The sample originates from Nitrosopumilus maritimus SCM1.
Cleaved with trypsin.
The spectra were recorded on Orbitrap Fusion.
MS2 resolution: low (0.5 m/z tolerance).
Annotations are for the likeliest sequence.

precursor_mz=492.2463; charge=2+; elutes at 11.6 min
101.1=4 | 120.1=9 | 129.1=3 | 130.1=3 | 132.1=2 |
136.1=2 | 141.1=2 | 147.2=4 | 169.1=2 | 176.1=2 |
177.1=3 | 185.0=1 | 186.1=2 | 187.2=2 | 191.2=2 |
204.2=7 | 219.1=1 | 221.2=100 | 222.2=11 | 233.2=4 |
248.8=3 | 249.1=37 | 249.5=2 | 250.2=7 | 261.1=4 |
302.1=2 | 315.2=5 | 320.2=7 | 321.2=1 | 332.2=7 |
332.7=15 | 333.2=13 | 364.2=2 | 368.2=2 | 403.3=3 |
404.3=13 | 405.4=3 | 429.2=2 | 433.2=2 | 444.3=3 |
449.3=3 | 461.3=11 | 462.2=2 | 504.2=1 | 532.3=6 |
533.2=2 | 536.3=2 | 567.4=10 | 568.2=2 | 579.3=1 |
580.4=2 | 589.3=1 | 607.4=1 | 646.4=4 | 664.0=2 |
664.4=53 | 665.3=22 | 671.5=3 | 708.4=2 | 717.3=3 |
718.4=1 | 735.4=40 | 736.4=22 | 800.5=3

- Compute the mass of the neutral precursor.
  The calculation (m/z − 1.00728) × 2 returns 982.478 Da.

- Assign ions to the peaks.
  147.2 (y1), 204.2 (y2), 333.2 (y3), 404.3 (y4), 567.4 (y5), 664.4 (y6), 332.7 (y6++), 735.4 (y7), 249.1 (b2), 320.2 (b3), 129.1 (y1-H2O), 315.2 (y3-H2O), 646.4 (y6-H2O), 717.3 (y7-H2O), 221.2 (a2), 120.1 (F immonium), 405.4 (y4 13C), 568.2 (y5 13C), 665.3 (y6 13C), 736.4 (y7 13C)

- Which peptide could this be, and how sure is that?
  TFAPYAEGK (confidence 0.99)